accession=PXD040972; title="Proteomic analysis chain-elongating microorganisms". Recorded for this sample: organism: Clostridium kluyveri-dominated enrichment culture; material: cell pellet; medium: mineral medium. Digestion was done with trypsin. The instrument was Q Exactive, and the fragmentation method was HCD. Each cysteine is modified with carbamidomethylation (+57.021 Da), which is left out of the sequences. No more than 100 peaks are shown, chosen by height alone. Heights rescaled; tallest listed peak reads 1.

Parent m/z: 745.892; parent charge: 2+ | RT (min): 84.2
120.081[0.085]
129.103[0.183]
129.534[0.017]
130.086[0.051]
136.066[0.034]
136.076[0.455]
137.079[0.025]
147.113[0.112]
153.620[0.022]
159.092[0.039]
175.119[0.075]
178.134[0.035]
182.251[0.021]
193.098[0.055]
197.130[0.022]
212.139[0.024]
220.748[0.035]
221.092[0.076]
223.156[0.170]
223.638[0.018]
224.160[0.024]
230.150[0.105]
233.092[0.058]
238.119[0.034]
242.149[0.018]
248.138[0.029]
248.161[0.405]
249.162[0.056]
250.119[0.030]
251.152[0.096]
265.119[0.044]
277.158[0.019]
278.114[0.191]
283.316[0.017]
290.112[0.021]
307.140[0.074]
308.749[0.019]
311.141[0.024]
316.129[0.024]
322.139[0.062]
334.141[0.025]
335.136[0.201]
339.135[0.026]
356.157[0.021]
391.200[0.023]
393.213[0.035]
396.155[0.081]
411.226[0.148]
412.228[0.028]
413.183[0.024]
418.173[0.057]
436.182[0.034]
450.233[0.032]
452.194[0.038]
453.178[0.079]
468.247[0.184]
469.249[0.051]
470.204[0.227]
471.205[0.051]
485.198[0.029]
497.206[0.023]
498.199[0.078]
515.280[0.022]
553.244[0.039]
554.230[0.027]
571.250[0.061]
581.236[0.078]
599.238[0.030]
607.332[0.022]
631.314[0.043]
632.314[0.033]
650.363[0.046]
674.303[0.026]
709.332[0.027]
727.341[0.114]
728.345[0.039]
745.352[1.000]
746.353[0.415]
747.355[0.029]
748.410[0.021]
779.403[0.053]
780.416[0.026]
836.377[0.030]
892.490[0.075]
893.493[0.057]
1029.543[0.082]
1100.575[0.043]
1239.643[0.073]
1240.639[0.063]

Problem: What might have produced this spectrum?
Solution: YNLAHIESGAIFR
Estimated confidence: very high
Close rivals: none

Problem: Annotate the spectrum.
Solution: 120.081 -> F immonium, 136.076 -> Y immonium, 137.079 -> Y immonium M+1, 175.119 -> y1, 242.149 -> internal GAI, 250.119 -> a2, 278.114 -> b2, 391.200 -> b3, 515.280 -> y9++, 607.332 -> y11++, 650.363 -> y6, 779.403 -> y7, 892.490 -> y8, 893.493 -> y8 M+1, 1029.543 -> y9, 1100.575 -> y10